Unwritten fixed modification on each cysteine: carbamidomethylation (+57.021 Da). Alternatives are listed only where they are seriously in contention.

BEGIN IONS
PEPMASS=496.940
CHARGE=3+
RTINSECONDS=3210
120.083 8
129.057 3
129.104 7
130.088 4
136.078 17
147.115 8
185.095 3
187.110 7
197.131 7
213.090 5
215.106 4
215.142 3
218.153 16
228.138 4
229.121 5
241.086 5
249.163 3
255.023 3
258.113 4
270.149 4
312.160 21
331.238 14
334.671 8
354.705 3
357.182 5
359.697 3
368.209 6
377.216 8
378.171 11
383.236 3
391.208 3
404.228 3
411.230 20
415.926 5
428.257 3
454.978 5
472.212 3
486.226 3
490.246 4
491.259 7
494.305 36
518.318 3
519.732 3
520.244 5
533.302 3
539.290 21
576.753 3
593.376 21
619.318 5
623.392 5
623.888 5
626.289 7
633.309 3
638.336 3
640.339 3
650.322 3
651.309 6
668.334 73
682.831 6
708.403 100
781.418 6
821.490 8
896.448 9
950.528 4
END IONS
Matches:
1. DPVVQEIDVYLAK 98%
Theoretical neutral mass: 1487.7872 Da | Backbone bonds with an ion: 11 of 12 | Protein match: DNA-directed RNA polymerase III subunit RPC5 (POLR3E, Q9NVU0) | Organism: Homo sapiens
Assigned peaks:
y6+: 708.403
b6+: 668.334
y4+: 494.305
b3+: 312.160
b5+: 539.290
y5+: 593.376
b4+: 411.230
Imm-Y: 136.078
y2+: 218.153
y3+: 331.238
DVY internal: 378.171
b8+: 896.448
y7+: 821.490
y1+: 147.115
DV-CO internal: 187.110
y1-H2O+: 129.104
IDVY internal: 491.259
PV internal: 197.131
b7+: 781.418
b6-NH3+: 651.309
VQE internal: 357.182
ID internal: 229.121
b2+: 213.090
DV internal: 215.106
y1-NH3+: 130.088
VQ internal: 228.138
QE internal: 258.113
y8+: 950.528
a2+: 185.095
a6+: 640.339
b6-H2O+: 650.322
QEID internal: 486.226
a4+: 383.236
y6++: 354.705

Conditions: Sample species: Homo sapiens. Ion dissociation was performed by HCD.